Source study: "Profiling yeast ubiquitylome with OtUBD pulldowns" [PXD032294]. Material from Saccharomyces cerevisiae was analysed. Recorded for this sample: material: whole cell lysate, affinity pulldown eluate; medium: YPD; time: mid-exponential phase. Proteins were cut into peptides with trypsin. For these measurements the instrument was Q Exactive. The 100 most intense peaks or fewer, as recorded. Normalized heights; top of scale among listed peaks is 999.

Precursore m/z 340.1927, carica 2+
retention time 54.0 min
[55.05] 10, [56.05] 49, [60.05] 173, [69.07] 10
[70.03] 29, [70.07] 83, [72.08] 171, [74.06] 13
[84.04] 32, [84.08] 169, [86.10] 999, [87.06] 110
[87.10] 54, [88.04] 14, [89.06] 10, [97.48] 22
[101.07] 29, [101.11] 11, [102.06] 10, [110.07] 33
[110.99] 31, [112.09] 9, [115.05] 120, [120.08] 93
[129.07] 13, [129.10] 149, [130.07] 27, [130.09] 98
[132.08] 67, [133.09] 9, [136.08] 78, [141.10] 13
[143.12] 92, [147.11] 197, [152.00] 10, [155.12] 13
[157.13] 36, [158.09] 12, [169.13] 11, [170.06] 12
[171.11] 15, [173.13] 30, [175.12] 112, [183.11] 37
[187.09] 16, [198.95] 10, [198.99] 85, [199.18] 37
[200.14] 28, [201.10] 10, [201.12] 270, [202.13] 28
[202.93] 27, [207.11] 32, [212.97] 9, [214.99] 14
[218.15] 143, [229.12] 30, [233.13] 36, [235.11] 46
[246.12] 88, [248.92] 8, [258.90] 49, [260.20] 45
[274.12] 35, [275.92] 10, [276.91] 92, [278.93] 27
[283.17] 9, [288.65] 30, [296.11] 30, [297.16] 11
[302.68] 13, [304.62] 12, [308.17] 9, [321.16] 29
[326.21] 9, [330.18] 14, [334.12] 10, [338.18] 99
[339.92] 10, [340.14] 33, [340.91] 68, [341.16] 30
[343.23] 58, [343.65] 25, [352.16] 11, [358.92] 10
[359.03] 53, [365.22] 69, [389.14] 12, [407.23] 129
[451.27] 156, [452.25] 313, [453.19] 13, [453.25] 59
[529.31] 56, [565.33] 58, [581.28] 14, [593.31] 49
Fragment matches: 60.05 (imm S), 84.08 (imm K-NH3), 86.10 (imm L/I), 87.06 (a2), 87.10 (imm L/I isotope), 101.11 (imm K), 115.05 (b2), 120.08 (imm F), 129.10 (y1-H2O), 130.09 (y1-NH3), 143.12 (int GL-CO), 147.11 (y1), 171.11 (int GL), 200.14 (a3), 201.12 (y2-NH3), 202.13 (y2-NH3 isotope), 207.11 (int SF-CO), 218.15 (y2), 235.11 (int SF), 283.17 (y5++), 297.16 (b4-H2O), 302.68 (y6-H2O++), 365.22 (y3), 452.25 (y4), 453.25 (y4 isotope), 565.33 (y5)
Leading candidate: GGLSFAK (confidence 99%)
Elemental formula: C31H50N8O9
Calculated monoisotopic mass: 678.3701 Da
Cleavages seen: 5 of 6
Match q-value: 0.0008
Organism: Saccharomyces cerevisiae